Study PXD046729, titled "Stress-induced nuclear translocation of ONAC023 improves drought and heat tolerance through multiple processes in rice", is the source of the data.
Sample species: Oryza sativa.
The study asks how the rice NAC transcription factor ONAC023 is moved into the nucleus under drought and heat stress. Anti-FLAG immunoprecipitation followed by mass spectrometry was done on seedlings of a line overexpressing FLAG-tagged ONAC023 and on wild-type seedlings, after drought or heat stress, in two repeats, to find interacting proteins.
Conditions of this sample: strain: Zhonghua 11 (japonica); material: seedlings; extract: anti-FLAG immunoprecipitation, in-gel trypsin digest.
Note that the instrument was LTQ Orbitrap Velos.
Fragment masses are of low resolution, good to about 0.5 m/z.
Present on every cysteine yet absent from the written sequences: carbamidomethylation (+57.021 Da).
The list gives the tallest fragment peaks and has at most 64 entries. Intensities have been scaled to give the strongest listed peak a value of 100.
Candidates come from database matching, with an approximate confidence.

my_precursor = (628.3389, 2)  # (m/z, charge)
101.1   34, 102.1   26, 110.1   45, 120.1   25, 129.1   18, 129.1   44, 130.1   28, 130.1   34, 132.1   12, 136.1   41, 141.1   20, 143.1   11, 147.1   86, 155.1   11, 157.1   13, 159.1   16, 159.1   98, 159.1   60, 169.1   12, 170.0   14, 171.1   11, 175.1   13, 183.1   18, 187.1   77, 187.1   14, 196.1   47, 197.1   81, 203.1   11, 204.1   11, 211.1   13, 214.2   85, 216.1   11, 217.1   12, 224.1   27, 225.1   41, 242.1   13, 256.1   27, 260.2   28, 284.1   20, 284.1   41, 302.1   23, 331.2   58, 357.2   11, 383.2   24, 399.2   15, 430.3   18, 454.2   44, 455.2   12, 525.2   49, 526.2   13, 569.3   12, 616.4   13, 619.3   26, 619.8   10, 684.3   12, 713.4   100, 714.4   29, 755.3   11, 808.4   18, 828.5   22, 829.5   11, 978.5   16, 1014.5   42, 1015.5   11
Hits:
1) EGY[Phospho]LVGLLAIK	0.99
Molecular formula: C56H95N12O18P | Monoisotopic mass: 1254.6625 Da | Precursor error: +0.6 ppm | Matched intensity: 36% | Bond coverage: 5 of 10 | Order not shown by the fragments: E1-G2, Y3-L4, V5-L8
Interpreted peaks: 129.1 is y1-18 | 147.1 is y1 | 159.1 is a2 | 169.1 is b2-18 | 187.1 is b2 | 242.1 is y2-18 | 260.2 is y2 | 331.2 is y3 | 357.2 is y7^2 | 525.2 is b4-18 | 526.2 is b4-18+i | 619.3 is prec-18^2 | 713.4 is y7 | 714.4 is y7+i | 978.5 is b9-18